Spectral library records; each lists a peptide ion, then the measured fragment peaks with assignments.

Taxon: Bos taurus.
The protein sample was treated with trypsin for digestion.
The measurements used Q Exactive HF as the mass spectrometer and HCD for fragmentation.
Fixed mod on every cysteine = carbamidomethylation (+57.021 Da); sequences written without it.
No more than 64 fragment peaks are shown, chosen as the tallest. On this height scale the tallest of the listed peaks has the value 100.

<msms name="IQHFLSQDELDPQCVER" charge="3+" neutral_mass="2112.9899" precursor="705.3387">
<mz_values>110.07 120.08 129.10 136.08 147.11 159.09 175.12 185.09 195.09 197.13 201.12 215.14 216.10 226.12 229.12 242.15 243.14 244.10 245.08 261.16 276.07 283.14 285.13 287.13 304.16 331.12 379.21 386.17 394.69 403.23 476.73 485.24 526.28 527.27 532.24 541.76 563.26 595.29 639.37 640.36 674.30 687.32 691.32 693.35 693.87 696.34 697.36 708.37 726.39 743.38 771.34 788.37 811.36 854.44 857.39 903.39 967.44 969.47 1016.48 1038.49 1081.49 1098.52 1103.57 1326.63</mz_values>
<intensity_values>11 8 9 7 7 5 23 4 4 4 6 11 5 7 5 5 6 5 8 5 4 4 5 5 5 4 11 4 32 5 5 9 16 4 5 4 16 4 15 5 4 4 12 10 5 6 7 4 5 4 4 100 7 4 5 22 8 10 8 6 4 11 6 4</intensity_values>
<label>"Imm-H" "Imm-F" "" "" "" "" "y1" "" "" "" "internal-LS" "" "" "" "internal-LD" "b2" "" "" "internal-DE" "internal-FL" "" "" "internal-HF" "y2-NH3" "y2" "internal-SQD" "b3" "y6-NH3++" "y6++" "y3" "b8-NH3++" "b8++" "b4" "" "" "" "y4" "" "b5" "" "y5-NH3" "" "y5" "" "" "" "" "" "b6" "" "y6-NH3" "y6" "" "" "" "y7" "" "b8" "y8" "" "b9-NH3" "b9" "" "b11"</label>
</msms>
Confidence: 0.99

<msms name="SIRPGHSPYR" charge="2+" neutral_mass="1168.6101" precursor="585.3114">
<mz_values>110.07 112.09 115.09 117.07 129.10 143.08 145.06 147.11 157.11 171.08 173.13 175.12 186.12 201.12 209.14 226.12 237.13 283.14 357.22 407.20 418.21 422.70 453.20 475.22 476.74 485.26 507.19 507.73 529.25 538.30 549.27 553.23 555.22 555.74 566.30 570.31 576.24 576.75 576.81 600.29 648.36 657.81 660.30 668.32 675.33 694.33 694.67 735.38 747.33 750.84 796.36 813.40 844.38 893.43 894.43 895.43 901.41 916.37 934.48 952.47 967.51 995.51 996.50 1014.46</mz_values>
<intensity_values>25 10 12 18 64 19 17 10 14 28 41 64 12 13 22 23 11 16 32 18 16 15 13 11 17 10 20 45 16 15 17 18 28 14 13 21 100 44 32 17 13 10 17 15 11 15 15 24 12 18 11 96 19 16 18 19 21 14 29 11 26 20 13 88</intensity_values>
<label>"Imm-H" "Imm-R-NH3" "" "" "" "" "" "" "y1-H2O" "" "a2" "y1" "" "b2" "" "" "" "" "b3" "y7++" "y3-NH3" "" "" "" "y8-NH3++" "y8++" "" "" "" "" "" "" "" "" "" "" "" "" "precursor-NH3++" "" "b6" "" "" "" "" "" "" "b7" "" "" "y7-NH3" "y7" "" "" "" "" "" "" "" "y8-NH3" "a9" "b9" "" ""</label>
</msms>
Confidence: 0.99

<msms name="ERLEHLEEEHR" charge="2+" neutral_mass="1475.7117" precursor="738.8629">
<mz_values>110.07 127.08 129.10 145.10 155.08 175.12 269.12 286.10 312.18 383.15 493.21 527.21 592.27 602.29 621.79 623.32 626.05 626.30 626.53 631.69 631.83 632.21 658.99 659.32 674.34 689.34 695.37 707.00 707.34 708.85 710.38 713.31 717.85 721.34 729.85 730.36 745.35 789.90 794.33 796.03 796.36 802.04 802.37 802.70 826.33 834.40 834.73 882.91 907.46 923.37 939.46 939.96 949.43 952.48 987.98 1060.00 1137.55 1142.46 1143.44 1165.55 1191.57 1202.57 1262.67 1302.60</mz_values>
<intensity_values>4 6 3 3 4 17 4 4 9 4 4 4 3 5 3 3 8 5 3 3 100 3 6 5 10 3 3 3 3 3 3 5 12 8 12 16 4 4 4 5 4 19 17 7 3 8 9 3 3 4 7 9 3 6 3 4 4 9 3 7 3 6 6 5</intensity_values>
<label>"Imm-H" "" "" "" "" "y1" "b2-NH3" "" "y2" "" "" "" "" "" "" "" "" "" "" "" "" "" "" "" "y10++" "" "" "" "" "" "" "" "" "" "precursor-H2O++" "precursor-NH3++" "" "" "" "" "" "" "" "" "" "" "" "" "b7" "" "" "" "" "" "" "" "a9" "" "" "b9" "y9" "" "" "b10"</label>
</msms>
Confidence: 0.95

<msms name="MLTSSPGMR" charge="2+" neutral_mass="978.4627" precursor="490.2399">
<mz_values>110.07 112.09 115.09 120.08 127.08 129.10 130.08 136.07 143.08 143.12 147.11 158.09 159.07 159.09 171.08 172.12 173.13 175.07 175.12 185.05 187.14 201.12 203.07 203.12 215.14 217.14 227.49 228.10 231.11 244.17 245.13 246.18 255.15 260.20 262.15 271.18 288.20 298.14 310.17 375.24 401.98 402.98 460.24 470.30 472.25 473.24 481.75 505.30 520.31 608.32 616.32 634.30 679.35 685.29 705.37 735.34 736.32 737.33 750.37 751.37 777.40 848.42 865.44 866.44</mz_values>
<intensity_values>24 7 6 17 7 31 10 7 7 6 31 12 15 8 10 14 14 16 100 11 11 10 10 6 7 52 10 7 18 20 25 12 12 9 8 15 7 17 8 69 10 8 16 8 21 28 10 15 17 9 6 19 8 6 25 48 17 8 8 9 9 10 6 7</intensity_values>
<label>"" "Imm-R-NH3" "" "" "" "" "" "" "" "" "" "y1-NH3" "" "" "" "" "" "" "y1" "" "" "" "" "" "" "a2" "" "" "" "" "b2" "" "" "" "" "" "" "" "" "" "" "" "y4" "" "" "" "" "" "" "" "" "y6" "" "" "" "y7" "" "" "" "" "" "y8" "" ""</label>
</msms>
Confidence: 0.98